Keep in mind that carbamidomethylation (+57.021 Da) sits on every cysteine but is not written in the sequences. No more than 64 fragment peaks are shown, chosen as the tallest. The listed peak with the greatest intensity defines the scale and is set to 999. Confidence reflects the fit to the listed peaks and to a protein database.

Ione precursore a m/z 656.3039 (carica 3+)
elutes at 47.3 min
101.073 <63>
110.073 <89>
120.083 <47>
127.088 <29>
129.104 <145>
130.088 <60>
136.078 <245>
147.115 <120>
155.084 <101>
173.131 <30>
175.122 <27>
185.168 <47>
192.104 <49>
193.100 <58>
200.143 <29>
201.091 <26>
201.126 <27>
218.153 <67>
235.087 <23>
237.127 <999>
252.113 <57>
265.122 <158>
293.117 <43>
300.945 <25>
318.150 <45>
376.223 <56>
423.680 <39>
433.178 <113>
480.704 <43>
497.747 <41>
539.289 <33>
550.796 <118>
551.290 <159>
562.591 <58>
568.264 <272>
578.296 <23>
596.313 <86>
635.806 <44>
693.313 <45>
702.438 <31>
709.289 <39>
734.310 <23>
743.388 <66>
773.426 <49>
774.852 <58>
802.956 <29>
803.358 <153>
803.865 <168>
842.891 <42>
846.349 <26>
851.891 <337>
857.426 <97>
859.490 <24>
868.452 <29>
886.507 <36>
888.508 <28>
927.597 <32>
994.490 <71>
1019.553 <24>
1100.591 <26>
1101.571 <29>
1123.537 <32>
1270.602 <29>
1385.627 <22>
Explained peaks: {"147.115": "y1 +K", "218.153": "y2 +A", "376.223": "y4 +GT", "539.289": "y5 +Y", "596.313": "y6 +G", "743.388": "y7 +F", "857.426": "y8 +N", "994.490": "y9 +H", "497.747": "y9(2+)", "1123.537": "y10 +E", "1270.602": "y11 +F", "635.806": "y11(2+)", "1385.627": "y12 +D", "693.313": "y12(2+)", "774.852": "y13(2+) +Y", "803.358": "y14(2+) +G", "851.891": "y15(2+) +P", "568.264": "y15(3+)", "265.122": "b2 +TY", "129.104": "y1-H2O", "130.088": "y1-NH3", "200.143": "y2-H2O", "201.126": "y2-NH3", "578.296": "y6-H2O", "842.891": "y15-H2O(2+)", "237.127": "a2", "127.088": "internal PG-CO", "155.084": "internal PG", "252.113": "internal HN", "318.150": "internal YPG", "433.178": "internal PGYD", "709.289": "internal PGYDFE", "110.073": "H immonium", "120.083": "F immonium", "136.078": "Y immonium", "803.865": "y14(2+) isotope"}
Proposed sequence: TYPGYDFEHNFGYGTAK
Confidence: firm, 99%
Alternative assignments: -
Modified residues: none
Calculated mass: 1965.8533 Da
From protein: Ribonuclease HII (rnhB, A0A1D2LY78)
Position in protein: 216-232
Organism: Brochothrix thermosphacta
Precursor neutral mass: 1965.890 Da
Order not shown by the fragments: T1-Y2, G14-T15

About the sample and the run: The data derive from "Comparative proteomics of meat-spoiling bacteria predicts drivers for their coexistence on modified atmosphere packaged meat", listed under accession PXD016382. Sample conditions: material: bacterial cells; medium: meat simulation medium; time: exponential growth phase. The proteins were cleaved with trypsin. Instrument: Q Exactive HF-X, HCD.